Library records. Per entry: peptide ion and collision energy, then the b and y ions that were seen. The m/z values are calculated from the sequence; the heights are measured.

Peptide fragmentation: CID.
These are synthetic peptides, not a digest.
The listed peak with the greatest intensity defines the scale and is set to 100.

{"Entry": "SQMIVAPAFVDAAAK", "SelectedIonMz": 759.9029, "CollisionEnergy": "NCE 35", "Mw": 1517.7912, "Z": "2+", "peakList": [
  {"mz": 347.138, "intensity": 9, "label": "b3"},
  {"mz": 360.224, "intensity": 8, "label": "y4"},
  {"mz": 361.198, "intensity": 2, "label": "y7 2+"},
  {"mz": 396.716, "intensity": 2, "label": "y8 2+"},
  {"mz": 460.222, "intensity": 14, "label": "b4"},
  {"mz": 475.251, "intensity": 5, "label": "y5"},
  {"mz": 480.761, "intensity": 3, "label": "y10 2+"},
  {"mz": 530.295, "intensity": 3, "label": "y11 2+"},
  {"mz": 559.291, "intensity": 34, "label": "b5"},
  {"mz": 574.320, "intensity": 5, "label": "y6"},
  {"mz": 586.837, "intensity": 6, "label": "y12 2+"},
  {"mz": 630.328, "intensity": 56, "label": "b6"},
  {"mz": 652.358, "intensity": 11, "label": "y13 2+"},
  {"mz": 716.387, "intensity": 27, "label": "y14 2+"},
  {"mz": 721.388, "intensity": 11, "label": "y7"},
  {"mz": 727.381, "intensity": 94, "label": "b7"},
  {"mz": 792.425, "intensity": 3, "label": "y8"},
  {"mz": 798.418, "intensity": 6, "label": "b8"},
  {"mz": 889.478, "intensity": 100, "label": "y9"},
  {"mz": 945.486, "intensity": 8, "label": "b9"},
  {"mz": 960.515, "intensity": 89, "label": "y10"},
  {"mz": 1044.555, "intensity": 8, "label": "b10"},
  {"mz": 1059.583, "intensity": 45, "label": "y11"},
  {"mz": 1159.582, "intensity": 2, "label": "b11"},
  {"mz": 1172.667, "intensity": 17, "label": "y12"},
  {"mz": 1230.619, "intensity": 2, "label": "b12"},
  {"mz": 1301.656, "intensity": 2, "label": "b13"},
  {"mz": 1372.693, "intensity": 16, "label": "b14"}
]}

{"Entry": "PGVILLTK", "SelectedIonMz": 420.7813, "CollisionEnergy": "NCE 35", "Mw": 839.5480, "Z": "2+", "peakList": [
  {"mz": 147.113, "intensity": 9, "label": "y1"},
  {"mz": 155.081, "intensity": 38, "label": "b2"},
  {"mz": 248.160, "intensity": 19, "label": "y2"},
  {"mz": 254.150, "intensity": 31, "label": "b3"},
  {"mz": 294.210, "intensity": 2, "label": "y5 2+"},
  {"mz": 343.744, "intensity": 6, "label": "y6 2+"},
  {"mz": 361.245, "intensity": 20, "label": "y3"},
  {"mz": 367.234, "intensity": 19, "label": "b4"},
  {"mz": 372.255, "intensity": 4, "label": "y7 2+"},
  {"mz": 474.329, "intensity": 36, "label": "y4"},
  {"mz": 480.318, "intensity": 25, "label": "b5"},
  {"mz": 587.413, "intensity": 74, "label": "y5"},
  {"mz": 593.402, "intensity": 16, "label": "b6"},
  {"mz": 686.481, "intensity": 54, "label": "y6"},
  {"mz": 694.450, "intensity": 7, "label": "b7"},
  {"mz": 743.503, "intensity": 100, "label": "y7"}
]}

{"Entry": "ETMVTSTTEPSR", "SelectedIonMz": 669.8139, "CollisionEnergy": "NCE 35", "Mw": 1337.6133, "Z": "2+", "peakList": [
  {"mz": 231.098, "intensity": 2, "label": "b2"},
  {"mz": 359.204, "intensity": 79, "label": "y3"},
  {"mz": 362.138, "intensity": 7, "label": "b3"},
  {"mz": 461.206, "intensity": 18, "label": "b4"},
  {"mz": 488.246, "intensity": 32, "label": "y4"},
  {"mz": 489.249, "intensity": 7, "label": "y9 2+"},
  {"mz": 554.769, "intensity": 9, "label": "y10 2+"},
  {"mz": 562.254, "intensity": 11, "label": "b5"},
  {"mz": 589.294, "intensity": 26, "label": "y5"},
  {"mz": 649.286, "intensity": 5, "label": "b6"},
  {"mz": 690.342, "intensity": 25, "label": "y6"},
  {"mz": 750.334, "intensity": 5, "label": "b7"},
  {"mz": 777.374, "intensity": 51, "label": "y7"},
  {"mz": 851.382, "intensity": 8, "label": "b8"},
  {"mz": 878.421, "intensity": 100, "label": "y8"},
  {"mz": 977.490, "intensity": 18, "label": "y9"},
  {"mz": 980.424, "intensity": 21, "label": "b9"},
  {"mz": 1108.530, "intensity": 8, "label": "y10"},
  {"mz": 1164.509, "intensity": 1, "label": "b11"}
]}

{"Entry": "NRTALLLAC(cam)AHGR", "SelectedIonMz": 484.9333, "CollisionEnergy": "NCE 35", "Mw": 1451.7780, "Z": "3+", "peakList": [
  {"mz": 175.119, "intensity": 4, "label": "y1"},
  {"mz": 185.103, "intensity": 11, "label": "y3 2+"},
  {"mz": 186.603, "intensity": 4, "label": "b3 2+"},
  {"mz": 220.622, "intensity": 2, "label": "y4 2+"},
  {"mz": 232.140, "intensity": 16, "label": "y2"},
  {"mz": 271.151, "intensity": 2, "label": "b2"},
  {"mz": 278.664, "intensity": 2, "label": "b5 2+"},
  {"mz": 300.637, "intensity": 27, "label": "y5 2+"},
  {"mz": 335.206, "intensity": 13, "label": "b6 2+"},
  {"mz": 336.156, "intensity": 43, "label": "y6 2+"},
  {"mz": 369.199, "intensity": 40, "label": "y3"},
  {"mz": 372.199, "intensity": 6, "label": "b3"},
  {"mz": 391.748, "intensity": 36, "label": "b7 2+"},
  {"mz": 392.698, "intensity": 36, "label": "y7 2+"},
  {"mz": 427.266, "intensity": 22, "label": "b8 2+"},
  {"mz": 440.236, "intensity": 57, "label": "y4"},
  {"mz": 443.236, "intensity": 9, "label": "b4"},
  {"mz": 449.240, "intensity": 15, "label": "y8 2+"},
  {"mz": 505.782, "intensity": 3, "label": "y9 2+"},
  {"mz": 507.282, "intensity": 3, "label": "b9 2+"},
  {"mz": 541.300, "intensity": 3, "label": "y10 2+"},
  {"mz": 542.800, "intensity": 2, "label": "b10 2+"},
  {"mz": 556.320, "intensity": 39, "label": "b5"},
  {"mz": 591.824, "intensity": 10, "label": "y11 2+"},
  {"mz": 600.267, "intensity": 88, "label": "y5"},
  {"mz": 611.330, "intensity": 26, "label": "b11 2+"},
  {"mz": 639.840, "intensity": 9, "label": "b12 2+"},
  {"mz": 669.404, "intensity": 100, "label": "b6"},
  {"mz": 671.304, "intensity": 95, "label": "y6"},
  {"mz": 782.488, "intensity": 35, "label": "b7"},
  {"mz": 784.388, "intensity": 26, "label": "y7"},
  {"mz": 853.525, "intensity": 20, "label": "b8"},
  {"mz": 897.472, "intensity": 2, "label": "y8"},
  {"mz": 1013.556, "intensity": 2, "label": "b9"},
  {"mz": 1084.593, "intensity": 5, "label": "b10"}
]}

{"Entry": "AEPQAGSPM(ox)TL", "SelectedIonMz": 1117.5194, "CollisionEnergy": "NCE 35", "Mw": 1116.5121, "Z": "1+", "peakList": [
  {"mz": 477.238, "intensity": 22, "label": "y4"},
  {"mz": 564.270, "intensity": 3, "label": "y5"},
  {"mz": 621.291, "intensity": 2, "label": "y6"},
  {"mz": 641.289, "intensity": 11, "label": "b7"},
  {"mz": 692.328, "intensity": 7, "label": "y7"},
  {"mz": 885.377, "intensity": 4, "label": "b9"},
  {"mz": 917.440, "intensity": 100, "label": "y9"},
  {"mz": 986.425, "intensity": 8, "label": "b10"}
]}